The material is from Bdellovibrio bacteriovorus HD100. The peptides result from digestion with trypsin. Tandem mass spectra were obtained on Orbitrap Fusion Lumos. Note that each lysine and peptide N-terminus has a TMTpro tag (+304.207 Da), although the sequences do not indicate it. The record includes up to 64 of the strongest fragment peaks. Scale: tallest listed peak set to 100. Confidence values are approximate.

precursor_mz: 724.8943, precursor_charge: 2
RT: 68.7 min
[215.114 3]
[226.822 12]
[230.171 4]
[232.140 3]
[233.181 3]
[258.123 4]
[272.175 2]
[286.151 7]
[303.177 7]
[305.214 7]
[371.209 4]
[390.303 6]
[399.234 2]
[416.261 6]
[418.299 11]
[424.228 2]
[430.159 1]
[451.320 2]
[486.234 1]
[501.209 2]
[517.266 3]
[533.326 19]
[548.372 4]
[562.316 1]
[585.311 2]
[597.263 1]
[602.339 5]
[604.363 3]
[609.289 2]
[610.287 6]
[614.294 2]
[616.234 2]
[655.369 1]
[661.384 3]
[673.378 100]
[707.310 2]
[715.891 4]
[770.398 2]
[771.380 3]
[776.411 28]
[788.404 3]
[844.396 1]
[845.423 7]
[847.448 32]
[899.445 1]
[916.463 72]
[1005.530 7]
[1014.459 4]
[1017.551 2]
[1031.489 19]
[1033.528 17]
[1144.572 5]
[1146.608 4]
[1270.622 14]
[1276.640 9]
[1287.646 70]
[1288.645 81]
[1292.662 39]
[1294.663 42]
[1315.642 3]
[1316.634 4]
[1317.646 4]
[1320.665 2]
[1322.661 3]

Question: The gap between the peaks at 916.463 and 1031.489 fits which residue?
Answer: Difference 115.026, in line with aspartate (D) (residue mass 115.027).

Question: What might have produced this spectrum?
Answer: {"LDAGDAWIAGR": "very strong"}

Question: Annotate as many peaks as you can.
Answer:
  215.114 y(2)-17
  232.140 y(2)
  258.123 int(AW)
  286.151 y(3)-17
  303.177 y(3)
  305.214 tag ion
  371.209 int(AWI)
  390.303 a(1)
  399.234 y(4)-17
  416.261 y(4)
  418.299 b(1)
  486.234 int(DAWI)
  533.326 b(2)
  585.311 y(5)-17
  602.339 y(5)
  604.363 b(3)
  661.384 b(4)
  673.378 y(6)
  715.891 precursor-18^2+
  770.398 y(7)-18
  771.380 y(7)-17
  776.411 b(5)
  788.404 y(7)
  845.423 y(8)
  847.448 b(6)
  899.445 y(9)-17
  916.463 y(9)
  1005.530 a(7)
  1014.459 y(10)-17
  1031.489 y(10)
  1033.528 b(7)
  1146.608 b(8)